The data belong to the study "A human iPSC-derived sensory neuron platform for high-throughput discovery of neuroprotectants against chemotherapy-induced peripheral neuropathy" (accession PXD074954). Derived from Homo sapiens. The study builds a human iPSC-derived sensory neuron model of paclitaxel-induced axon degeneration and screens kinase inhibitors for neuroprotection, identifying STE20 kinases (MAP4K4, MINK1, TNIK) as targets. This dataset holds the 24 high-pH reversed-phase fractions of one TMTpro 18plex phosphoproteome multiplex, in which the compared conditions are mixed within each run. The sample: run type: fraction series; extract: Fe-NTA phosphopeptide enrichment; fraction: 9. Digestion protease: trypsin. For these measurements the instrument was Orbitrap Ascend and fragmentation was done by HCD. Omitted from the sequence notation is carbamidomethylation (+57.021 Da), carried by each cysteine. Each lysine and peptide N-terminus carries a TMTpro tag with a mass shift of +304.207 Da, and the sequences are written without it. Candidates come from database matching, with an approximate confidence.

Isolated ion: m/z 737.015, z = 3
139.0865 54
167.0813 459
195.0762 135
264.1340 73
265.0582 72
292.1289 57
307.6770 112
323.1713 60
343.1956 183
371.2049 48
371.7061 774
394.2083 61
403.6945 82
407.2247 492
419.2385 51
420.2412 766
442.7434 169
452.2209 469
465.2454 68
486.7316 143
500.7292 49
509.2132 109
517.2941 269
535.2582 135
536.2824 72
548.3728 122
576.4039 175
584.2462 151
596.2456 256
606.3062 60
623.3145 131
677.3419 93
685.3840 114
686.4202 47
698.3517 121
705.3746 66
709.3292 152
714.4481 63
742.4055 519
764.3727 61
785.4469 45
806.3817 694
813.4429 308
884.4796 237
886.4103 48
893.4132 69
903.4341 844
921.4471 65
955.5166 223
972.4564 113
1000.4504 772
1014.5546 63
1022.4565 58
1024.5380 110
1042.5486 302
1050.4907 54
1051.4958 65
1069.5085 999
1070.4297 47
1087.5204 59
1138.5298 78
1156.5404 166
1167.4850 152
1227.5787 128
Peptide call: DPPAGAAASPS[+79.9663]PPLSSCSR
Match probability: 99%
Modified residues: phosphorylation on S11; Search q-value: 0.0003; Species: Homo sapiens; Measured neutral mass: 2208.023 Da; Residues whose order the peaks leave open: P3-A4, S16-R19
Ions assigned:
265.0582  internal PS[+79.9663]
323.1713  internal PPAG
394.2083  internal PPAGA
403.6945  y7 2+
420.2412  b1
452.2209  y8 2+
465.2454  internal PPAGAA
486.7316  y9-H3PO4 2+
509.2132  y4
517.2941  b2
535.2582  y10-H3PO4 2+
584.2462  y10 2+
596.2456  y5
685.3840  b4
709.3292  y6
742.4055  b5
785.4469  a6
806.3817  y7
813.4429  b6
884.4796  b7
886.4103  y8-NH3
903.4341  y8
955.5166  b8
972.4564  y9-H3PO4
1014.5546  a9
1024.5380  b9-H2O
1042.5486  b9
1069.5085  y10-H3PO4
1070.4297  y9
1156.5404  y11-H3PO4
1167.4850  y10
1227.5787  y12-H3PO4